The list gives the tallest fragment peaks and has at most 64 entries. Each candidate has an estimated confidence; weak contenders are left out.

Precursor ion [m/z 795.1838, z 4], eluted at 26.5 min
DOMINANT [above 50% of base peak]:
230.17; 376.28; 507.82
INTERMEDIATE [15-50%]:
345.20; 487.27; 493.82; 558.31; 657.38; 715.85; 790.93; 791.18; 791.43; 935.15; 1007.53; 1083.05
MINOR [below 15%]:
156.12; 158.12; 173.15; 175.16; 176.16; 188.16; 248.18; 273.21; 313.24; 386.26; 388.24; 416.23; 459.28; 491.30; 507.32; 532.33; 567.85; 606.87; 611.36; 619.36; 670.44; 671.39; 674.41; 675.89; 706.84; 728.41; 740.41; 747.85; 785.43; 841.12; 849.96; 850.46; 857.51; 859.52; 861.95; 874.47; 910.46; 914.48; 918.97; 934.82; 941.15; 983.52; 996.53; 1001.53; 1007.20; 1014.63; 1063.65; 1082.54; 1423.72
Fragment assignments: 376.28 is y1 | 491.30 is y2 | 619.36 is y3 | 1063.65 is y5 | 532.33 is y5^2 | 567.85 is y6^2 | 611.36 is y7^2 | 675.89 is y8^2 | 740.41 is y9^2 | 861.95 is y11^2 | 918.97 is y12^2 | 1082.54 is y15^2 | 841.12 is y16^3 | 345.20 is b1 | 416.23 is b2 | 487.27 is b3 | 558.31 is b4 | 657.38 is b5 | 1014.63 is b6 | 507.82 is b6^2 | 606.87 is b8^2 | 671.39 is b9^2 | 728.41 is b10^2 | 849.96 is b12^2 | 914.48 is b13^2 | 934.82 is b20^3 | 910.46 is y12-NH3^2 | 388.24 is a2 | 459.28 is a3 | 790.93 is precursor-NH3^4 | 230.17 is intact tag | 791.18 is precursor-NH3^4 iso1 | 791.43 is precursor-NH3^4 iso2 | 850.46 is b12^2 iso1 | 935.15 is b20^3 iso1 | 1083.05 is y15^2 iso1
Call: (+229.16)-DAAAVK(+229.16)PTENNEEESASK(+229.16)QDK(+229.16) (confidence 0.99)
Monoisotopic mass: 3176.6972 Da | Matched intensity: 74% | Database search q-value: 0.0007 | Protein's organism: Mus musculus | Precursor neutral mass: 3176.706 Da | Stretches of unproven order: P7-T8, N11-E12, S17-K18

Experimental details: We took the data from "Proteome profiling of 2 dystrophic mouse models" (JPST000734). Origin (species): Mus musculus. Sample conditions: strain: C57BL/6 background; material: tibialis anterior muscle; health: mixed: healthy and Duchenne muscular dystrophy models; time: 16 weeks of age; multiplexed genotypes: wild type, mdx, mdx52 (3 mice each); fraction: IEF fraction 43. Protein digestion was performed with trypsin. Setup: Q Exactive, HCD.